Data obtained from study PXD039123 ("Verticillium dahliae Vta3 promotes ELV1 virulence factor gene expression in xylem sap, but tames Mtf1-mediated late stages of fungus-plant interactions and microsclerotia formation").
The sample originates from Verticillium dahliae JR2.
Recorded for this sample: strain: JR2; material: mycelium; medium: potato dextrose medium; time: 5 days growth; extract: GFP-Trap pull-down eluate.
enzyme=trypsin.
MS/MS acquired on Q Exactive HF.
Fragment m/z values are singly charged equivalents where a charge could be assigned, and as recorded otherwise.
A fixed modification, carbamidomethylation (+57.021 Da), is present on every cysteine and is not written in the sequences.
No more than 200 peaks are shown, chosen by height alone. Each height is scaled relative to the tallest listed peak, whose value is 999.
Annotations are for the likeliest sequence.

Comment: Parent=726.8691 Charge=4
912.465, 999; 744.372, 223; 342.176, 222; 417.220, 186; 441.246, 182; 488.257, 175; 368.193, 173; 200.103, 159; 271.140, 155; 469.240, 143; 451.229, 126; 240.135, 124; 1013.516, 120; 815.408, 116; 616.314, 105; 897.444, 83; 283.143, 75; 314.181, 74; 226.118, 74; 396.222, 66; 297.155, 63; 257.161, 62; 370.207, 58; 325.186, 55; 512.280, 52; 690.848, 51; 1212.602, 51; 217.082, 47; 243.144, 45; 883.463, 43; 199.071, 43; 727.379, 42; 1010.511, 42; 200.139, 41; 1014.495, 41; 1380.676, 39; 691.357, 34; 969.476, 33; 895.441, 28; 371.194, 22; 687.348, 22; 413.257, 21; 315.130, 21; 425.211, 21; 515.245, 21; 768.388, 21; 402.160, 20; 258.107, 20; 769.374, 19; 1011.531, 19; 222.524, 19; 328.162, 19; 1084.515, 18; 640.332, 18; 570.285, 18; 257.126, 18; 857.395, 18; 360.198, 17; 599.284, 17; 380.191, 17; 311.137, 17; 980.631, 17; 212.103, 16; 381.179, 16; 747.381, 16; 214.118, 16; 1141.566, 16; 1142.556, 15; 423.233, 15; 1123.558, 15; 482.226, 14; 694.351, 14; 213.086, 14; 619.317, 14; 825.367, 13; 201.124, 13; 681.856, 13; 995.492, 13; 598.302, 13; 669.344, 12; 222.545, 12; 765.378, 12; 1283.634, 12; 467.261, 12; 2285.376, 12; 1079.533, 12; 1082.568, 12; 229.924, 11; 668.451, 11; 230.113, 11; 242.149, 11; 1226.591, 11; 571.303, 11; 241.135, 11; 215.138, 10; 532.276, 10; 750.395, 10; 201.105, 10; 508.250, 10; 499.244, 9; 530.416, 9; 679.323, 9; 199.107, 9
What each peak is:
y3: 360.20
y4: 417.22
y5: 488.26
y6: 616.31
y7: 687.35
y8: 744.37
y9: 815.41
y10: 912.47
y11: 1013.52
y12: 1141.57
y13: 1212.60
y14: 1283.63
y15: 1380.68
y15++: 690.85
y16++: 747.38
b3: 200.10
b4: 271.14
b5: 342.18
b6: 441.25
b7: 512.28
b8: 640.33
b9: 768.39
b10: 897.44
b11: 1010.51
b13: 1226.59
y6-NH3: 599.28
y10-NH3: 895.44
y11-H2O: 995.49
y12-H2O: 1123.56
y13-NH3++: 598.30
y15-H2O++: 681.86
b6-H2O: 423.23
b9-H2O: 750.40
b12-H2O: 1079.53
a4: 243.14
a5: 314.18
int SE-H2O: 199.07
int TP: 199.11
int LS: 201.12
int QT-H2O: 212.10
int AAA: 214.12
int SE: 217.08
int PAG: 226.12
int QT: 230.11
int PAA: 240.14
int AAV: 242.15
int QE: 258.11
int PAGA: 297.16
int EAN: 315.13
int NIP: 325.19
int AQQ: 328.16
int PAAQ: 368.19
int AVAQ: 370.21
int QEL: 371.19
int ANIP: 396.22
int SEAN: 402.16
int PAGAQ: 425.21
int PAAQT: 469.24
b3 iso1: 201.11
Top hit: GAAAAVAQQELSEANIPAAQTPAGAQAGGQR
Match probability: 99%
Other contenders: n/a
Mods: none; Elemental formula: C120H198N40O44; Error: -0.4 ppm; Bonds covered: 24 of 30; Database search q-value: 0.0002; Neutral mass: 2903.447 Da